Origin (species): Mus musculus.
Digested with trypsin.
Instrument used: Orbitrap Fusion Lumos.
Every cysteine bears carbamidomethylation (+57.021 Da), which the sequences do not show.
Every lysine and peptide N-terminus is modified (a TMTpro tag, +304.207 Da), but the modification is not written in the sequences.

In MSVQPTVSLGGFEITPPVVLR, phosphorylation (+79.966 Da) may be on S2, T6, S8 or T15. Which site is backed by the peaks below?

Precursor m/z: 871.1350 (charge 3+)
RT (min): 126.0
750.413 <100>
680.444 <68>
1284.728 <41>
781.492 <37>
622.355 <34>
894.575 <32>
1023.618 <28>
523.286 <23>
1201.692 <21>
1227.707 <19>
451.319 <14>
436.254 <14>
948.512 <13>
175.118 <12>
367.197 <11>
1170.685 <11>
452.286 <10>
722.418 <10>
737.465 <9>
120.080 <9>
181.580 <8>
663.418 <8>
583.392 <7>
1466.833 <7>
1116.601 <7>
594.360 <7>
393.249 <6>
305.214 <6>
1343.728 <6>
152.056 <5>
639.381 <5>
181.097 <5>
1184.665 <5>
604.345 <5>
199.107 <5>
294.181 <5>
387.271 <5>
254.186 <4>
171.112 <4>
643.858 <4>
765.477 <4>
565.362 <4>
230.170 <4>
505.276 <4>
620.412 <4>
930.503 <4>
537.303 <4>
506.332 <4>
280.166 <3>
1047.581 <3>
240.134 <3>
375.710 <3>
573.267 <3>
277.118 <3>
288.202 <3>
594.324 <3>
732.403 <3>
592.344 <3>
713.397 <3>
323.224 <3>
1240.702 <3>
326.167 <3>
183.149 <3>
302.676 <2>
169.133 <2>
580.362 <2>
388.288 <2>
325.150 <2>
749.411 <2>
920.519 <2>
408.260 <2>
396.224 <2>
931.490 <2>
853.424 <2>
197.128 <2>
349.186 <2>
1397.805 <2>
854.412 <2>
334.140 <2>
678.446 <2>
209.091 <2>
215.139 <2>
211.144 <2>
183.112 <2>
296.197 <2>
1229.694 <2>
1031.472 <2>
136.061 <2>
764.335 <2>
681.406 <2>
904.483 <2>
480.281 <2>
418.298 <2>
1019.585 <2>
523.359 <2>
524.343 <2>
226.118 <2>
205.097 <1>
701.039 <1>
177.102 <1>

Ion(s) b_6 at 948.512 and b_7 at 1047.581: match for S8, no match for T6. Placement on S8 fits b_2 at 523.286, b_3 at 622.355 and b_4 at 750.413; placement on S2 does not. Checked against y_7 at 781.492, y_8 at 894.575 and y_12 at 1284.728: S8 fits, no fit for T15. The modified site is S8, giving MSVQPTVS[Phospho]LGGFEITPPVVLR.

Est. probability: 99%
Peak identities: 120.080 F immonium | 169.133 internal-PV-CO | 171.112 internal-LG | 175.118 y_1 | 177.102 internal-GF-CO | 181.097 internal-PT-H2O | 197.128 internal-PV | 199.107 internal-PT | 205.097 internal-GF | 215.139 internal-IT | 226.118 internal-QP | 277.118 internal-FE | 288.202 y_2 | 294.181 internal-PPV | 296.197 internal-PVV | 305.214 cleaved tag | 334.140 internal-GFE | 387.271 y_3 | 393.249 internal-PPVV | 408.260 a_1 | 436.254 b_1 | 505.276 b_2-H2O | 506.332 internal-PPVVL | 523.286 b_2 | 583.392 y_5 | 594.360 a_3 | 604.345 b_3-H2O | 622.355 b_3 | 663.418 y_6-NH3 | 680.444 y_6 | 722.418 a_4 | 732.403 b_4-H2O | 750.413 b_4 | 781.492 y_7 | 894.575 y_8 | 920.519 a_6 | 930.503 b_6-H2O | 931.490 y_17++ | 948.512 b_6 | 1019.585 a_7 | 1023.618 y_9 | 1047.581 b_7 | 1116.601 b_8-H3PO4 | 1170.685 y_10 | 1227.707 y_11 | 1229.694 b_9-H3PO4 | 1284.728 y_12 | 1343.728 b_11-H3PO4 | 1397.805 y_13 | 1466.833 y_14-H3PO4